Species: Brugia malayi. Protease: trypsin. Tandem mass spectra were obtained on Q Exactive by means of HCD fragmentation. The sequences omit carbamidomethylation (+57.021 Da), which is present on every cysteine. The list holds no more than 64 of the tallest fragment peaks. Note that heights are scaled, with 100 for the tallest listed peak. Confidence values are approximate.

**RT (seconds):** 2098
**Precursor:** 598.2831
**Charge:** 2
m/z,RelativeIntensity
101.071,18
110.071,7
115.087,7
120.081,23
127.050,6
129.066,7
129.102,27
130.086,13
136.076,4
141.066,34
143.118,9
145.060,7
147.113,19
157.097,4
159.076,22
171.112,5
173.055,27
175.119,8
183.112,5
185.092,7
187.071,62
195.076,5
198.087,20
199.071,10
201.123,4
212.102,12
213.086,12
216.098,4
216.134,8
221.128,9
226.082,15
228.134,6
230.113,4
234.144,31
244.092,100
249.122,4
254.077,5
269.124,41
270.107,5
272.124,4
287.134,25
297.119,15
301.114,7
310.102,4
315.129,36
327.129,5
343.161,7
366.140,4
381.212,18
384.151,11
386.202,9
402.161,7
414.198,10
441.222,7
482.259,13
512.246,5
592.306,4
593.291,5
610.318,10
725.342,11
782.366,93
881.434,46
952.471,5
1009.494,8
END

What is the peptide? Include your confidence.
- AN[Deamidated]GAVGDQTFSK 0.98

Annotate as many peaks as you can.
y1 at 147.113; y2 at 234.144; y3 at 381.212; y4 at 482.259; y5 at 610.318; y6 at 725.342; y7 at 782.366; y8 at 881.434; y8++ at 441.222; y9 at 952.471; y10 at 1009.494; b2 at 187.071; b3 at 244.092; b4 at 315.129; b5 at 414.198; y1-H2O at 129.102; y1-NH3 at 130.086; y2-H2O at 216.134; y5-H2O at 592.306; y5-NH3 at 593.291; b3-H2O at 226.082; b4-H2O at 297.119; a2 at 159.076; a3 at 216.098; a4 at 287.134; a5 at 386.202; internal GA at 129.066; internal AV-CO at 143.118; internal N[Deamidated]G-CO at 145.060; internal VG at 157.097; internal AV at 171.112; internal N[Deamidated]G at 173.055; internal QT-H2O at 212.102; internal TF-CO at 221.128; internal GAV at 228.134; internal QT at 230.113; internal TF at 249.122; internal VGD at 272.124; internal GDQ at 301.114; internal N[Deamidated]GAV at 343.161; internal GDQT at 402.161; Q immonium at 101.071; F immonium at 120.081

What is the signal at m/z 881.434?
Identity of m/z 881.434: y8 - the last 8 residues (VGDQTFSK), charge 1+.

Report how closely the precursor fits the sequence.
A theoretical m/z of 598.2831 puts the error at 0.0 ppm.